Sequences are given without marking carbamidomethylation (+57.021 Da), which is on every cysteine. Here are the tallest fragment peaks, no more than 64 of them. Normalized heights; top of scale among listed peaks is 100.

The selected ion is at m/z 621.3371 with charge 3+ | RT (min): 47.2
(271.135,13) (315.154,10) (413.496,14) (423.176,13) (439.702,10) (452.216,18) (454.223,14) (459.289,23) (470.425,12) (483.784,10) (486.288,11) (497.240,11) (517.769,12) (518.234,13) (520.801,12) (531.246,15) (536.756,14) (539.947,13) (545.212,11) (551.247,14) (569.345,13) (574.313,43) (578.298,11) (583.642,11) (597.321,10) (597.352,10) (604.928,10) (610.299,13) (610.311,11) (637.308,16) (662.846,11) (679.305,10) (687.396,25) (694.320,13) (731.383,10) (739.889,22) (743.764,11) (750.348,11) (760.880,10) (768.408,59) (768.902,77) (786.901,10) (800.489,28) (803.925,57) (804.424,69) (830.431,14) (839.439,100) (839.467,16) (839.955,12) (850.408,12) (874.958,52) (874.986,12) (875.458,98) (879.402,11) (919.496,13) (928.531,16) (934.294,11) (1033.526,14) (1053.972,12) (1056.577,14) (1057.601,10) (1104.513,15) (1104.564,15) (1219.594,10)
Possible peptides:
  LAAAGGVEHQQLLDLAQK, probability 0.99
PTMs: none
Formula: C81H136N24O26
Monoisotopic mass: 1861.0058 Da
Share of listed intensity explained: 51%
Bonds covered: 12 of 17
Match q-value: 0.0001
Neutral mass: 1860.989 Da
Specificity: one end was not made by the enzyme
Peak labels:
(271.135,13)(AAAG internal) (315.154,10)(unknown) (413.496,14)(unknown) (423.176,13)(unknown) (439.702,10)(unknown) (452.216,18)(unknown) (454.223,14)(unknown) (459.289,23)(y4) (470.425,12)(unknown) (483.784,10)(unknown) (486.288,11)(unknown) (497.240,11)(unknown) (517.769,12)(unknown) (518.234,13)(unknown) (520.801,12)(unknown) (531.246,15)(unknown) (536.756,14)(unknown) (539.947,13)(unknown) (545.212,11)(unknown) (551.247,14)(unknown) (569.345,13)(unknown) (574.313,43)(y5) (578.298,11)(unknown) (583.642,11)(y17+++) (597.321,10)(y10++) (597.352,10)(unknown) (604.928,10)(unknown) (610.299,13)(unknown) (610.311,11)(unknown) (637.308,16)(unknown) (662.846,11)(unknown) (679.305,10)(unknown) (687.396,25)(y6) (694.320,13)(unknown) (731.383,10)(y13-NH3++) (739.889,22)(y13++) (743.764,11)(unknown) (750.348,11)(unknown) (760.880,10)(unknown) (768.408,59)(y14++) (768.902,77)(unknown) (786.901,10)(unknown) (800.489,28)(y7) (803.925,57)(y15++) (804.424,69)(y15++ M+1) (830.431,14)(y16-H2O++) (839.439,100)(y16++) (839.467,16)(unknown) (839.955,12)(unknown) (850.408,12)(unknown) (874.958,52)(y17++) (874.986,12)(unknown) (875.458,98)(y17++ M+1) (879.402,11)(unknown) (919.496,13)(unknown) (928.531,16)(y8) (934.294,11)(unknown) (1033.526,14)(unknown) (1053.972,12)(unknown) (1056.577,14)(y9) (1057.601,10)(unknown) (1104.513,15)(unknown) (1104.564,15)(unknown) (1219.594,10)(unknown)

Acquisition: The sample: organism: Macaca fascicularis; material: sperm. enzyme=trypsin. Run on timsTOF Pro.